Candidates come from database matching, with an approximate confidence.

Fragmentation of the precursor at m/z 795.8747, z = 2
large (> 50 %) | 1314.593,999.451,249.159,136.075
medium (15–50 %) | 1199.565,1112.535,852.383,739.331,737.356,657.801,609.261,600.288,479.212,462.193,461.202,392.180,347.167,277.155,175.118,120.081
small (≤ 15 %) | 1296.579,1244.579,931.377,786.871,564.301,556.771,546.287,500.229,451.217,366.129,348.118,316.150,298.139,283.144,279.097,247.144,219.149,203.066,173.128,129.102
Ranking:
  LYDSIFDKFDGDR (confident, 99%)
Mods: none; Elemental formula: C72H103N17O24; Error: -0.8 ppm; Share of listed intensity explained: 92%; Backbone bonds with an ion: 11 of 12; Order taken from the database: G11-D12
Assignments: {"y1": 175.118, "y3": 347.167, "y4": 462.193, "y5": 609.261, "y6": 737.356, "y7": 852.383, "y8": 999.451, "y8 2+": 500.229, "y9": 1112.535, "y9 2+": 556.771, "y10": 1199.565, "y10 2+": 600.288, "y11": 1314.593, "y11 2+": 657.801, "y12 2+": 739.331, "b2": 277.155, "b3": 392.180, "b4": 479.212, "b10": 1244.579, "y11-H2O": 1296.579, "b4-H2O": 461.202, "a2": 249.159, "a4": 451.217, "parent-H2O 2+": 786.871, "int. DS": 203.066, "int. YD": 279.097, "int. DSI-H2O": 298.139, "int. DSI": 316.150, "int. YDS-H2O": 348.118, "int. YDS": 366.129, "Imm-F": 120.081, "Imm-Y": 136.075}

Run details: Experimental condition: organism: Glycine max; material: soybean protein isolate; extract: alkaline extraction, acid precipitation, soluble at pH 7.2, ultrafiltration 3 kDa. Protein cleavage by trypsin. Recorded with HCD fragmentation (instrument: Orbitrap Exploris 480).